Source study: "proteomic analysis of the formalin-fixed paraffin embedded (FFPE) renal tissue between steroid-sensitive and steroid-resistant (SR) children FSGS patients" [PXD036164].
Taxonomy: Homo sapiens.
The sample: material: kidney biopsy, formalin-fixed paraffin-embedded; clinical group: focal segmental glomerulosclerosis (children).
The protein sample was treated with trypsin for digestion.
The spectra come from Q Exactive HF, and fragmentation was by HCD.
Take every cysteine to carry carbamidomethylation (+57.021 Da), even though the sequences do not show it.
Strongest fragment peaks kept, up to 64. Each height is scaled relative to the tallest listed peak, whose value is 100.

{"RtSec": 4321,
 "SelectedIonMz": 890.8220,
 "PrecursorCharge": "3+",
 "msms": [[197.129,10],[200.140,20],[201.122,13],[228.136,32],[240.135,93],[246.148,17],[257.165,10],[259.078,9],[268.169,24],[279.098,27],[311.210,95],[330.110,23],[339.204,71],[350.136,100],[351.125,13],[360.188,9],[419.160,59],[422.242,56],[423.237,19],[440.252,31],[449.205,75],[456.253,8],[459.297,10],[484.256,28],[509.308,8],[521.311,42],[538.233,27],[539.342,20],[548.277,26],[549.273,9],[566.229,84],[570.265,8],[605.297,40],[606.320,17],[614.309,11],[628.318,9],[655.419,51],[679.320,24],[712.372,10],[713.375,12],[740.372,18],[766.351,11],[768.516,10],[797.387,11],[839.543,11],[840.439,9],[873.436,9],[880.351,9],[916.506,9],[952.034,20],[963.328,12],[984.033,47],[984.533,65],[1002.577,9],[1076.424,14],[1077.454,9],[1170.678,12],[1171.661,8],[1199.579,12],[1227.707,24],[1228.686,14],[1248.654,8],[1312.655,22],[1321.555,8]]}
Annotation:
228.136  int. GIG
268.169  int. IGP
279.098  b2
339.204  int. IGPA
350.136  b3
449.205  b4
459.297  y4
509.308  int. PVALQ
548.277  b5
570.265  int. PPDIM[+15.9949]
605.297  b6
655.419  y6
768.516  y7
839.543  y8
984.033  y19(2+)
984.533  y19(2+) iso1
1170.678  y11
1227.707  y12
1312.655  b13-H2O
Call: [+27.9949]-SYAVVGVPPDIM[+15.9949]GIGPAYAIPVALQK - 25%; or [+27.9949]-SYAVVGVP[+15.9949]PDIMGIGPAYAIPVALQK - 5%; or [+27.9949]-SYAVVGVPP[+15.9949]DIMGIGPAYAIPVALQK - 5%
The site of the modification is ambiguous.
Measured neutral mass: 2669.444 Da